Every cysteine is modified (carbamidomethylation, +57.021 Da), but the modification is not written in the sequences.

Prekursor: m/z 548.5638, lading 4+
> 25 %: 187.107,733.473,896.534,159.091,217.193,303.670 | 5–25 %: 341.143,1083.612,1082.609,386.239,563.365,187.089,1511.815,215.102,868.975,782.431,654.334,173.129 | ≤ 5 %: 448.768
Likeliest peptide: DVIKPQDLSLWYGLFLRK 90%
Modified residues: none | Chemical formula: C105H163N25O26 | Theoretical neutral mass: 2190.2201 Da | Bonds covered: 5 of 17 | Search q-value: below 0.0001 | Stretches of unproven order: D1-V2, I3-L10, G13-L14, F15-K18
Fragment ions: y4 563.365 | y6 733.473 | y7 896.534 | y7(2+) 448.768 | y8 1082.609 | b2 215.102 | a2 187.107 | int PQD 341.143 | imm W 159.091 | y8+i 1083.612

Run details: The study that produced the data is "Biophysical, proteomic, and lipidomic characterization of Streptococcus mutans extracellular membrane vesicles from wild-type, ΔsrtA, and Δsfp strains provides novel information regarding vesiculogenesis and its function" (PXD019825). In terms of species, the sample is from Streptococcus mutans serotype C. Conditions of this sample: material: cytoplasmic membrane; medium: Terleckyj defined medium; genotype: wild type. The proteins underwent trypsin digestion. The measurements were made on Q Exactive HF.